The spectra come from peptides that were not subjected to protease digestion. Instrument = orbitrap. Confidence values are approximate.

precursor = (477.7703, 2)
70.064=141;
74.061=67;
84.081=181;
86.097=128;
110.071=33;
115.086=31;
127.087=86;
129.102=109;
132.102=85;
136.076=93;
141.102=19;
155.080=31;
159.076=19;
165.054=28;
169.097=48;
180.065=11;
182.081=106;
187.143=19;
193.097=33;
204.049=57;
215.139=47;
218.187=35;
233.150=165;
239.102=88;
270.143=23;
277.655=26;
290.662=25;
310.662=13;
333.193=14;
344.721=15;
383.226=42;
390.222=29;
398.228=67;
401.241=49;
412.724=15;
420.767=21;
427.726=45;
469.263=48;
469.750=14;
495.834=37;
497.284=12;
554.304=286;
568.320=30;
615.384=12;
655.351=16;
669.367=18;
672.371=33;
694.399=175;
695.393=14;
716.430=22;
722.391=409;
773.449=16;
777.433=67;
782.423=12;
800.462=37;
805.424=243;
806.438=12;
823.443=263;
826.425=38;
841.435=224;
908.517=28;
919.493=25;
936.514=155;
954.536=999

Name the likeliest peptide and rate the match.
1. GPKRDPATL	99%

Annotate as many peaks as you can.
imm P 70.064; imm T 74.061; imm K-NH3 84.081; imm L/I 86.097; a2 127.087; y1 132.102; int(PA-CO) 141.102; b2 155.080; int(PA) 169.097; y2-H2O 215.139; y2 233.150; int(PAT) 270.143; b5 2+ 277.655; y4-H2O 383.226; y4 401.241; parent-NH3 2+ 469.263; int(PKRD) 497.284; b5 554.304; y6 672.371; a7 694.399; b7 722.391; y7 800.462; b8-H2O 805.424; b8 823.443; parent 954.536

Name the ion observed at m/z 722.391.
Ion: b7. m/z: 722.391. Corresponds to the first 7 residues (GPKRDPA), charge 1+.

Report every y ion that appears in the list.
y1, y2, y4, y6 and y7.